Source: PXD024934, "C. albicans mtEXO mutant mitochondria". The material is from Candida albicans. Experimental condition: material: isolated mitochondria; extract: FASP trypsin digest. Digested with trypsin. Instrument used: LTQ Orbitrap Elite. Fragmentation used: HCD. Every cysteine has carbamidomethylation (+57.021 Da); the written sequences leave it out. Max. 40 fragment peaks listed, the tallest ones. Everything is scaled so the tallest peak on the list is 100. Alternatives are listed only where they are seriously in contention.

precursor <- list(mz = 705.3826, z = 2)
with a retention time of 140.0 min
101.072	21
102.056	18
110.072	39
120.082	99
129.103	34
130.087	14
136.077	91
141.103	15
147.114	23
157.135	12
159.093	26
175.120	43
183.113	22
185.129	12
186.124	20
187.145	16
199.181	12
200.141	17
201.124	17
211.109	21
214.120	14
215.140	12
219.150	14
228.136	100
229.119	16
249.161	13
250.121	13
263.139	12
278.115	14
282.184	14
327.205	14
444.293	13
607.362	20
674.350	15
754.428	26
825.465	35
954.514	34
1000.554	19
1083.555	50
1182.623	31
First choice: INVEEAFYGLVR - fairly confident, 90%
Elemental formula: C65H100N16O19
Mass error: +11.0 ppm
Cleavages seen: 8 of 11
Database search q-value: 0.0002
Protein match: Ras-like protein 1 (RAS1, Q59XU5)
Location: 152-163
Order taken from the database: I1-N2, G9-V11
Explained peaks: {"y1": 175.120, "y4": 444.293, "y5": 607.362, "y6": 754.428, "y7": 825.465, "y8": 954.514, "y9": 1083.555, "y10": 1182.623, "b2": 228.136, "b3": 327.205, "b2-NH3": 211.109, "a2": 200.141, "internal NV-CO": 186.124, "internal VE-CO": 201.124, "internal NV": 214.120, "internal VE": 229.119, "imm E": 102.056, "imm F": 120.082, "imm Y": 136.077}